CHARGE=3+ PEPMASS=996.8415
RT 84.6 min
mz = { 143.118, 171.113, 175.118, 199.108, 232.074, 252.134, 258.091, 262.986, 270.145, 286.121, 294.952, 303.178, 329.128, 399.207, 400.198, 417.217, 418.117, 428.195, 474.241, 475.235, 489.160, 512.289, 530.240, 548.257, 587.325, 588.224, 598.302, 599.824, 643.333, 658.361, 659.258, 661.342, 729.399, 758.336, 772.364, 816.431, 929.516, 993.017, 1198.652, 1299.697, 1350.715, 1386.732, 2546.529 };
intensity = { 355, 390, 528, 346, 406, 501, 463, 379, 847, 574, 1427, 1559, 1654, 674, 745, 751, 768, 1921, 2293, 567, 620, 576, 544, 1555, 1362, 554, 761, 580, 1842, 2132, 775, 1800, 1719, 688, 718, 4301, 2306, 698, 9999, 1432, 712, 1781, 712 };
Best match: AMTMLLIAC[Carbamidomethyl]PC[Carbamidomethyl]AVGLSTPTAISAAIGNGAR
Posterior probability: 0.90
Also possible: nothing close
Elemental formula: C126H218N36O39S4 | Theoretical neutral mass: 2987.5065 Da | Share of listed intensity explained: 86% | Cleavages seen: 14 of 29 | Protein match: Manganese-exporting P-type ATPase (ctpC, P9WPT5) | Location: 356-385 | Measured neutral mass: 2987.503 Da | Order taken from the database: A1-L5, I7-L15, P18-A20, G28-A29
Ion assignments: y13+ at 1198.652, y9+ at 816.431, y10+ at 929.516, y5+ at 474.241, y7+ at 658.361, internal PC[Carbamidomethyl]AV at 428.195, b6-H2O+ at 643.333, b6+ at 661.342, y15+ at 1386.732, y8+ at 729.399, internal AC[Carbamidomethyl]P at 329.128, y3+ at 303.178, b5+ at 548.257, y14+ at 1299.697, y6+ at 587.325, internal PTA at 270.145, internal C[Carbamidomethyl]PC[Carbamidomethyl] at 418.117, internal PC[Carbamidomethyl]AVGL at 598.302, y4+ at 417.217, y4-NH3+ at 400.198, y4-H2O+ at 399.207, internal AC[Carbamidomethyl]PC[Carbamidomethyl] at 489.160, y13++ at 599.824, b3-H2O+ at 286.121, b5-H2O+ at 530.240, y1+ at 175.118, internal PTA-H2O at 252.134, internal C[Carbamidomethyl]P at 258.091, internal AC[Carbamidomethyl] at 232.074, internal AV at 171.113, internal AV-CO at 143.118, internal TP at 199.108

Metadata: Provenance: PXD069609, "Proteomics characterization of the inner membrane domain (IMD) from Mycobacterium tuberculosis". Sample origin: Mycobacterium tuberculosis TBR27. Conditions of this sample: material: inner membrane domain fraction; medium: Middlebrook 7H9 with OADC. The peptides come from proteins digested with trypsin. Run on Q Exactive.